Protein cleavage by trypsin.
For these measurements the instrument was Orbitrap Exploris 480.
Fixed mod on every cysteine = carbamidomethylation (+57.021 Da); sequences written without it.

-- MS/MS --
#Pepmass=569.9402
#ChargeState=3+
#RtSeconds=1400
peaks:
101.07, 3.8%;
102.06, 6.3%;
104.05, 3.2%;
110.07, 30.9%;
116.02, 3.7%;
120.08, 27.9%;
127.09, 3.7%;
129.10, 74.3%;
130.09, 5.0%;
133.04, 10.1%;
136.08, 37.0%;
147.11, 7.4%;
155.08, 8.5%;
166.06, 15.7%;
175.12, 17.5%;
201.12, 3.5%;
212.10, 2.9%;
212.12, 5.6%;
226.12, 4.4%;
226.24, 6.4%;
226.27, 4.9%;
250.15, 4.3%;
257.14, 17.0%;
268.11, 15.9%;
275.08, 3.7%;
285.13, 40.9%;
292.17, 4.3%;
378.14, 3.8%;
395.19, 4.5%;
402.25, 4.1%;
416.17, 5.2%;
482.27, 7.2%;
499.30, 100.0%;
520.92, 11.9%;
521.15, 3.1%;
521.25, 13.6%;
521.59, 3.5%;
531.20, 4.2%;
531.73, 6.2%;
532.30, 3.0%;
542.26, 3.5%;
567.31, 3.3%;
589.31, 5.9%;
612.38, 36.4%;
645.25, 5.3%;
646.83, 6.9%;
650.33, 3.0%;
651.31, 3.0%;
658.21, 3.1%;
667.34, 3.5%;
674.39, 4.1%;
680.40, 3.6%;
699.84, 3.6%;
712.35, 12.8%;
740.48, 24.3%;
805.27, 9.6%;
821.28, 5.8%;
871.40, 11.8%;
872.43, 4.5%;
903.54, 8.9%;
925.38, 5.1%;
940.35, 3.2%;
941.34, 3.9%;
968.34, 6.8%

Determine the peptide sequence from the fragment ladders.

For the precursor at m/z 569.9402 in charge state 3+, the neutral mass is 1706.799 Da.

y ions, from the C-terminus, starting at water plus a proton (19.018):
y1 175.12: +156.10 = R
y3 402.25: +227.13 = a gap, perhaps A + R, or L/I + N, or Q + V
y4 499.30: +97.05 = P
y5 612.38: +113.08 = L/I
y6 740.48: +128.10 = K
y7 903.54: +163.06 = Y
From the last y ion up to MH+: 804.27 = a stretch of undetermined residues

Reading from the N-terminal end, the b series starts at a proton (1.007):
b2 285.13: +284.12 = a gap, perhaps F + H
b3 416.17: +131.04 = M
b4 531.20: +115.03 = D
b5 645.25: +114.05 = N
b6 805.27: +160.02 = C(+57.02)
b7 968.34: +163.07 = Y

So far the sequence reads <284.12>MDNCYKLP<227.13>R, with masses in place of the unread parts. L is written for L/I.

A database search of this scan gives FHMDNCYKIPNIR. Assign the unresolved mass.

FH weighs 284.127, for the gap of 284.12.
NI weighs 227.127, for the gap of 227.13.
Total: 1706.802 Da calculated, 1706.799 Da from the precursor.

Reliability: almost certain, 99%
Fragment annotation: 175.12 = y1, 402.25 = y3, 499.30 = y4, 250.15 = y4++, 612.38 = y5, 740.48 = y6, 903.54 = y7, 589.31 = y9++, 646.83 = y10++, 712.35 = y11++, 520.92 = y12+++, 285.13 = b2, 416.17 = b3, 531.20 = b4, 645.25 = b5, 805.27 = b6, 968.34 = b7, 482.27 = y4-NH3, 257.14 = a2, 940.35 = a7, 275.08 = int NC, 292.17 = int YK, 104.05 = immonium M, 110.07 = immonium H, 120.08 = immonium F, 133.04 = immonium C(cam), 136.08 = immonium Y, 521.25 = y12+++ 13C